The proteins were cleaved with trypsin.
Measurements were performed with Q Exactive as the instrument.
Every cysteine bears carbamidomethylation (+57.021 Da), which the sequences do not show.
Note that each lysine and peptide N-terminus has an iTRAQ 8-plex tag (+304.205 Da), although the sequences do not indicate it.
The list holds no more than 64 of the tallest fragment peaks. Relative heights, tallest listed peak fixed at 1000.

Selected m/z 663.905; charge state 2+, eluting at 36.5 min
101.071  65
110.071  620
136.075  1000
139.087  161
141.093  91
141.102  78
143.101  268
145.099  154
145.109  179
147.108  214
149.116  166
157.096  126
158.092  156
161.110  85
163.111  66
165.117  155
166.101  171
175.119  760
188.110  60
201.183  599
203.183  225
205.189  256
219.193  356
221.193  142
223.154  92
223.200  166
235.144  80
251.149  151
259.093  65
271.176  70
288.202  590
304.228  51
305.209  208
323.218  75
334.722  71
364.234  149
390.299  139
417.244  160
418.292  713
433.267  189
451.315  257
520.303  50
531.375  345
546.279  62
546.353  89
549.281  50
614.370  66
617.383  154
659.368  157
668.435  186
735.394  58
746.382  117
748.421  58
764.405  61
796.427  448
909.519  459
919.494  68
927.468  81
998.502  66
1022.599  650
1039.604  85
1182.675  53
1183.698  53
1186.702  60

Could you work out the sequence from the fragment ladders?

Precursor at m/z 663.905 and 2+, hence neutral mass 1325.795 Da.

For the y series, read from the C-terminus and start from water plus a proton (19.018):
y1 175.119: +156.101 = R
y2 288.202: +113.083 = L/I
y3 417.244: +129.042 = E
y4 546.279: +129.035 = E
y5 659.368: +113.089 = L/I
y6 796.427: +137.059 = H
y7 909.519: +113.092 = L/I
The gap from the last y ion to the whole peptide (MH+) is 417.28, which corresponds to L/I with the terminal +304.21

b ladder, read from the N-terminal end, beginning with a proton (1.007):
b1 418.292: +417.285 = L/I with the terminal +304.21
b2 531.375: +113.083 = L/I
b3 668.435: +137.060 = H
b 1039.604: +371.169 = a stretch that the mass alone does not identify
Subtract the last b ion from the whole peptide (MH+, less water): 269.19 = a gap consistent with L/I + R

The matched sequence, LLHIEELR, has a theoretical mass of 1325.797 Da. These steps cannot tell L from I.

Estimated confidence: 99%
Fragment ions:
110.071	immonium H
158.092	y1-NH3
175.119	y1
271.176	y2-NH3
288.202	y2
305.209	intact tag
364.234	internal-LHI
390.299	a1
417.244	y3
418.292	b1
520.303	b6²⁺
531.375	b2
546.279	y4
659.368	y5
668.435	b3
796.427	y6
909.519	y7
1039.604	b6